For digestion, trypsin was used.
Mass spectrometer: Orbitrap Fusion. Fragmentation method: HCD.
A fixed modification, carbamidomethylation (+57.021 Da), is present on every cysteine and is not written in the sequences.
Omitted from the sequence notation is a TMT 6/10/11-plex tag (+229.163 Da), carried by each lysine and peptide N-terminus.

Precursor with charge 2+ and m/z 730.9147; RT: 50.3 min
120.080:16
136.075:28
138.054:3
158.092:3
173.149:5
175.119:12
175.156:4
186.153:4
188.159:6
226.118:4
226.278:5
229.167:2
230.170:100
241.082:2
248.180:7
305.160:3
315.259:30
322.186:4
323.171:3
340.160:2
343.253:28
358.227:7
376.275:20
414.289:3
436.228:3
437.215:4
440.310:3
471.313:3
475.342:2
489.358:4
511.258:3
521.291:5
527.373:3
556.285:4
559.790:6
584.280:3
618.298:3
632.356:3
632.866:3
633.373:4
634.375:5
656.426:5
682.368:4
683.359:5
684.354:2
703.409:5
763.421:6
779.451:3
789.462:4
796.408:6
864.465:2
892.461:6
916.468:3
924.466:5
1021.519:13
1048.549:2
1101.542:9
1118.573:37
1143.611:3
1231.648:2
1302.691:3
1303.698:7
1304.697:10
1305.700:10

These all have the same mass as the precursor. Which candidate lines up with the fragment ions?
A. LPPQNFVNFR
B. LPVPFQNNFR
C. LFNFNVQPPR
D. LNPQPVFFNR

A, sequence LPPQNFVNFR. b and y ions matched to peaks: 12 for A, 9 for B, 4 for C and 7 for D.

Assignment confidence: near certain, 99%
Annotation: 175.119 (y1 +R), 322.186 (y2 +F), 436.228 (y3 +N), 682.368 (y5 +FV), 796.408 (y6 +N), 924.466 (y7 +Q), 1021.519 (y8 +P), 511.258 (y8^2+), 1118.573 (y9 +P), 559.790 (y9^2+), 343.253 (b1 +L), 440.310 (b2 +P), 158.092 (y1-NH3), 305.160 (y2-NH3), 1101.542 (y9-NH3), 315.259 (a1), 323.171 (int. PPQ), 340.160 (int. PQN), 437.215 (int. PPQN), 584.280 (int. PPQNF), 120.080 (immonium F), 230.170 (whole tag)